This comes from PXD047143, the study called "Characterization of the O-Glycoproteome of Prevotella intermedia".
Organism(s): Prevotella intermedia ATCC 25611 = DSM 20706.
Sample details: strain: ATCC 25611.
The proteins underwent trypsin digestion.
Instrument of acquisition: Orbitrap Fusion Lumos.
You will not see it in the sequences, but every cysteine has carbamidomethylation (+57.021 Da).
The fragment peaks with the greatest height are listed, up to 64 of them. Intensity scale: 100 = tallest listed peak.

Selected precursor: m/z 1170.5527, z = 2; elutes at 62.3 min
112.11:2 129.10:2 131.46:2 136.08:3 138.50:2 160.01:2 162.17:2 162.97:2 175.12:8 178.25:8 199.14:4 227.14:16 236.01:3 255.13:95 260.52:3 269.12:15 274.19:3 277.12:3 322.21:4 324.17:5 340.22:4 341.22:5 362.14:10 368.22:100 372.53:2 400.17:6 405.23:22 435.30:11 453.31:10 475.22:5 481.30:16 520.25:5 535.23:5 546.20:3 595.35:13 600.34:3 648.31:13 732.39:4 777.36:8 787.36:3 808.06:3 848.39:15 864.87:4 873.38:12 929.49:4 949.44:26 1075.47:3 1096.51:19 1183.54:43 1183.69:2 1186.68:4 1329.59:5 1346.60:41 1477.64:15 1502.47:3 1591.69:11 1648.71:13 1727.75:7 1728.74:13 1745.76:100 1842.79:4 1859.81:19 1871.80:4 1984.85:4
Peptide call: (+26.02)-IDLLNPGNMYSFTAEQDMVR
P(correct): 0.85
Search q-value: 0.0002
Observed mass: 2339.091 Da
Residues the ladder does not order: I1-D2
Identified fragments: 175.12 [y1] | 274.19 [y2] | 405.23 [y3] | 520.25 [y4] | 648.31 [y5] | 777.36 [y6] | 848.39 [y7] | 949.44 [y8] | 1096.51 [y9] | 1183.54 [y10] | 1346.60 [y11] | 1477.64 [y12] | 1591.69 [y13] | 1648.71 [y14] | 1745.76 [y15] | 873.38 [y15^2] | 1859.81 [y16] | 255.13 [b2] | 368.22 [b3] | 481.30 [b4] | 595.35 [b5] | 1329.59 [y11-17] | 1727.75 [y15-18] | 1728.74 [y15-17] | 864.87 [y15-17^2] | 1842.79 [y16-17] | 732.39 [b7-17] | 112.11 [a1] | 227.14 [a2] | 340.22 [a3] | 453.31 [a4] | 269.12 [int. NPG] | 341.22 [int. LLN] | 400.17 [int. PGNM] | 136.08 [immonium Y]